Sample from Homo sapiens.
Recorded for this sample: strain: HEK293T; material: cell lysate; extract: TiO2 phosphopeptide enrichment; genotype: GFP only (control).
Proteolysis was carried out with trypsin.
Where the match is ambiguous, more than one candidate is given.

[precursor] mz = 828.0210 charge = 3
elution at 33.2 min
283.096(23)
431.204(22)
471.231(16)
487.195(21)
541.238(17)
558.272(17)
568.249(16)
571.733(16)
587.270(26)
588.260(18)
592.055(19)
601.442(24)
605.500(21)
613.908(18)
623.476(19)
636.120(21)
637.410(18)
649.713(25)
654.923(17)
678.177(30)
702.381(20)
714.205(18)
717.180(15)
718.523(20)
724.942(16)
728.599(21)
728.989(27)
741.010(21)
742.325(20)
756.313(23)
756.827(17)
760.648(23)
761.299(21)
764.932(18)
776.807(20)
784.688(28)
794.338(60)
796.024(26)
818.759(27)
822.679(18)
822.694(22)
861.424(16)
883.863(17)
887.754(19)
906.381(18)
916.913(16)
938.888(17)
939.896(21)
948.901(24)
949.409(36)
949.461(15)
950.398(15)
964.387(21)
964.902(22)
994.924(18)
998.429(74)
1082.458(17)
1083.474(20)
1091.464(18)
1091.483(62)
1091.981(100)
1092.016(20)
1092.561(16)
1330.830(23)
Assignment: DGQWVSDALPAAEGGS(ph)RDQEEGK
Match confidence: good, 90%
Modified residues: phosphorylation on S16 | Formula: C99H153N30O43P | Monoisotopic mass: 2481.0445 Da | Mass error: -1.4 ppm | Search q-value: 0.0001 | Source protein: Chromodomain-helicase-DNA-binding protein 1-like (CHD1L, Q86WJ1) | Residues: 547-569 | Order not fixed by the main ion series: D1-Q3, S6-E13, G14-S16, R17-K23
Identified fragments: 431.204 y7++, 571.733 y10++, 948.901 y18++, 998.429 y19++, 1091.483 y20++, 487.195 b4+, 587.270 y11-H3PO4++, 939.896 y18-H2O++, 949.461 y19-H3PO4++, 1082.458 y20-H2O++, 568.249 b5-H2O+, 949.409 y18++ iso1, 1091.981 y20++ iso1